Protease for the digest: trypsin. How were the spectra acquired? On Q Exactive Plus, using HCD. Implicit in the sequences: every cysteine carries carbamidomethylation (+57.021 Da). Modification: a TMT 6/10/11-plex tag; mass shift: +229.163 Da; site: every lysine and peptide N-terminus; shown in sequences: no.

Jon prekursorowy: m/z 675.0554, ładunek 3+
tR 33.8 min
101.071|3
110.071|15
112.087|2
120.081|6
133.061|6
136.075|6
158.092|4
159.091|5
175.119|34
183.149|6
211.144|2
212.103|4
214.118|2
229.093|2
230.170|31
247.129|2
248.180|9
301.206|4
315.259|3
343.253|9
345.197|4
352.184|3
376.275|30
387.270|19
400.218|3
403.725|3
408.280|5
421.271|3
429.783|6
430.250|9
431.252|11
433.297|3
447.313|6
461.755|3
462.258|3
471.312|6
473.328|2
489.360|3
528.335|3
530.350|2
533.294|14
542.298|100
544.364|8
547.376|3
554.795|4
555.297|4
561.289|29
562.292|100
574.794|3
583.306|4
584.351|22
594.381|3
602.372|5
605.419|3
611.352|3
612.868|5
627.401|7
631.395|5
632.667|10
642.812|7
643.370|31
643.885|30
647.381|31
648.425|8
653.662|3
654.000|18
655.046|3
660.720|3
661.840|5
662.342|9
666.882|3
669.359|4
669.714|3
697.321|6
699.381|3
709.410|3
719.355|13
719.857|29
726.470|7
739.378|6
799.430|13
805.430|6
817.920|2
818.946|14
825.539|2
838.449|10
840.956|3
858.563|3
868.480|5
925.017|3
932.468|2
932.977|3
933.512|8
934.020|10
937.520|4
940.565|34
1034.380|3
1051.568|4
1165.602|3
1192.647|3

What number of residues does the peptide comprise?
Number of residues: 16.

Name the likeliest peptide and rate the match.
LQGVVVDQRPAEDVIR, probability 0.99

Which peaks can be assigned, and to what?
Q immonium (101.071); R-NH3 immonium (112.087); y1-NH3 (158.092); y1 (175.119); cleaved tag (230.170); a1 (315.259); b1 (343.253); y3 (387.270); y7^2 (400.218); b2 (471.312); b3 (528.335); y9-H2O^2 (533.294); y9^2 (542.298); b9^2 (612.868); b4 (627.401); b5 (726.470); y7 (799.430); b13^2 (818.946); b6 (825.539); y15^2 (840.956); b14^2 (868.480); b15^2 (925.017); y8-H2O (937.520); b7 (940.565)

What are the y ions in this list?
y1, y3, y7, y9 and y15.